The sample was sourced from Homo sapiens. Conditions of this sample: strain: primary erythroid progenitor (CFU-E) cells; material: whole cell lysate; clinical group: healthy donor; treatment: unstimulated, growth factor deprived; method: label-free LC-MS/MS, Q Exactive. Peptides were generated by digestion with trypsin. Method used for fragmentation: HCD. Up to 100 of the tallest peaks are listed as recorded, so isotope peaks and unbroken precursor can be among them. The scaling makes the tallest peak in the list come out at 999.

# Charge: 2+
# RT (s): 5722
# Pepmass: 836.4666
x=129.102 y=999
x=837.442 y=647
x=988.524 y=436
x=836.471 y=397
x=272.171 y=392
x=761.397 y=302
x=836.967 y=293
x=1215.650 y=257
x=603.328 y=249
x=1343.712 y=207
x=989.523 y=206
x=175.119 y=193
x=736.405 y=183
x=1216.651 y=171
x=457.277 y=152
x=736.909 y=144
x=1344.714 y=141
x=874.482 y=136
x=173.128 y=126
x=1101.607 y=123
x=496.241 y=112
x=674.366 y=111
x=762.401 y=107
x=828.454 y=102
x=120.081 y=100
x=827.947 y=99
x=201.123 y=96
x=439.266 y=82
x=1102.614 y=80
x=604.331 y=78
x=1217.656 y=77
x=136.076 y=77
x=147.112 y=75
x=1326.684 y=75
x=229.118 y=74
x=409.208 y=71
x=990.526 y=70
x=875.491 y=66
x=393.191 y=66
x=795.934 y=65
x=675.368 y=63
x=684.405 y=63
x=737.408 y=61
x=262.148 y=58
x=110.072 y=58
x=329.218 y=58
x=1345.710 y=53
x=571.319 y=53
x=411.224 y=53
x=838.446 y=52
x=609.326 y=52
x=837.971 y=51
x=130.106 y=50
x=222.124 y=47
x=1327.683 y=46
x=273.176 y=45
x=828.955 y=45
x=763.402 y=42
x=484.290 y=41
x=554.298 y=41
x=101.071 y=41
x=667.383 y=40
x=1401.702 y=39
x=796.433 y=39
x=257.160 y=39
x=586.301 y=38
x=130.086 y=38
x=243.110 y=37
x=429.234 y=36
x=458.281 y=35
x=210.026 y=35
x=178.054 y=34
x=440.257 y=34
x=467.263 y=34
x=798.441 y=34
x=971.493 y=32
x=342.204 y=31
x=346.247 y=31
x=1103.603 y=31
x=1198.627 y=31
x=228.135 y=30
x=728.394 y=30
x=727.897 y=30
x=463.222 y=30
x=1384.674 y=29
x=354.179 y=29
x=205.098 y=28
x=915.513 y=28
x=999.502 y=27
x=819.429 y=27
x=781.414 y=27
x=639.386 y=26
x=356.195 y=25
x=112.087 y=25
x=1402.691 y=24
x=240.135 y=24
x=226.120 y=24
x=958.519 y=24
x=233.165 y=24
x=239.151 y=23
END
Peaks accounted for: 988.52 y9 | 761.40 y7 | 1215.65 y11 | 603.33 y5 | 1343.71 y12 | 989.52 y9 13C | 175.12 y1 | 736.41 y13^2+ | 1216.65 y11 13C | 457.28 b4 | 736.91 y13^2+ 13C | 1344.71 y12 13C | 874.48 y8 | 173.13 a2 | 1101.61 y10 | 674.37 y6 | 762.40 y7 13C | 828.45 prec-NH3^2+ 13C | 827.95 prec-NH3^2+ | 201.12 b2 | 439.27 b4-H2O | 1102.61 y10 13C | 604.33 y5 13C | 1217.66 y11 13C2 | 1326.68 y12-NH3 | 990.53 y9 13C2 | 875.49 y8 13C | 393.19 y3 | 675.37 y6 13C | 684.41 b6 | 737.41 y13^2+ 13C2 | 262.15 y2 | 329.22 b3 | 1345.71 y12 13C2 | 571.32 b5 | 1327.68 y12-NH3 13C | 828.96 prec-NH3^2+ 13C2 | 763.40 y7 13C2 | 484.29 internal LKQN | 554.30 b5-NH3 | 101.07 immonium Q | 667.38 b6-NH3 | 257.16 internal KQ | 586.30 y5-NH3 | 243.11 internal QN | 429.23 y8-NH3^2+ | 458.28 b4 13C | 798.44 b7 | 971.49 y9-NH3 | 1198.63 y11-NH3 | 228.14 internal NI | 728.39 y13-NH3^2+ 13C | 727.90 y13-NH3^2+ | 781.41 b7-NH3 | 356.20 internal QNI | 112.09 immonium R-NH3
Leading candidate: SLKQNINLSAPIMSR 0.99
Modifications: none
Chemical formula: C71H126N22O22S
Theoretical neutral mass: 1670.9138 Da
Precursor mass error: +2.9 ppm
Backbone bonds with an ion: 12 of 14
Order not shown by the fragments: S1-L2, P11-I12